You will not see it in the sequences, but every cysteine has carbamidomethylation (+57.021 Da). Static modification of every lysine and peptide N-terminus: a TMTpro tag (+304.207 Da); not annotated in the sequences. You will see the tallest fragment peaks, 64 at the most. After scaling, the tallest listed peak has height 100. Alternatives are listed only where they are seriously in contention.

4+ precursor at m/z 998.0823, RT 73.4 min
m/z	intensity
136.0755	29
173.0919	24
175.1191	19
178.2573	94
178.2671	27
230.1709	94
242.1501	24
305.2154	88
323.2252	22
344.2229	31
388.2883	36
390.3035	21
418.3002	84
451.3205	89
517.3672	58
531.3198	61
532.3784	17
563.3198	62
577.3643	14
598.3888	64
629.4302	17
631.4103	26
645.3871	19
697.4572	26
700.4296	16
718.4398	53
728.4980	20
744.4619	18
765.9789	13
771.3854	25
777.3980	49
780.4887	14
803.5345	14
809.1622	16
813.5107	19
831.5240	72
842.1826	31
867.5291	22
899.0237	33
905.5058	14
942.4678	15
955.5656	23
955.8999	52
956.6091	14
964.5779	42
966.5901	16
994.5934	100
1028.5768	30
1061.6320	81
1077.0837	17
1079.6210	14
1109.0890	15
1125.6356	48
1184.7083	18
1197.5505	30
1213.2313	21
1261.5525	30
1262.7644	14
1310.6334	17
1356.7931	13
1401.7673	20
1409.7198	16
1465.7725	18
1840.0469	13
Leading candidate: LVNSLYPEGSKPVKVPENPPSM(+15.99)VFK - 0.99
Error: +3.7 ppm
Intensity explained: 66%
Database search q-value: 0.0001
Source protein: Transgelin (Tagln, P37804)
Protein positions: 65-89
Precursor neutral mass: 3988.300 Da
Fragment ions: 136.0755 -> immonium Y, 305.2154 -> tag ion, 390.3035 -> a1+, 418.3002 -> b1+, 451.3205 -> y1+, 517.3672 -> b2+, 531.3198 -> y7-CH4SO++, 532.3784 -> int. VK, 563.3198 -> y7++, 577.3643 -> int. GSK, 598.3888 -> y2+, 629.4302 -> int. KPV, 631.4103 -> b3+, 697.4572 -> y3+, 700.4296 -> b4-H2O+, 718.4398 -> b4+, 728.4980 -> int. PVKV, 803.5345 -> a5+, 809.1622 -> b14+++, 813.5107 -> b5-H2O+, 831.5240 -> b5+, 842.1826 -> b15+++, 867.5291 -> y5-CH4SO+, 899.0237 -> b11++, 955.5656 -> b18+++, 955.8999 -> b18+++ isotope, 964.5779 -> y6-CH4SO+, 966.5901 -> a6+, 994.5934 -> b6+, 1028.5768 -> y6+, 1061.6320 -> y7-CH4SO+, 1125.6356 -> y7+, 1213.2313 -> b14++, 1262.7644 -> b15++, 1356.7931 -> y16++, 1401.7673 -> y10-CH4SO+, 1465.7725 -> y10+

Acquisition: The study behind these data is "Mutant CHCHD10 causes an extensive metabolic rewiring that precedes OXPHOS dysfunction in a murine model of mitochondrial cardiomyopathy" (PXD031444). Sample species: Mus musculus. Conditions of this sample: material: heart. Enzyme: trypsin. Mass spectrometer Orbitrap Fusion Lumos, fragmentation HCD.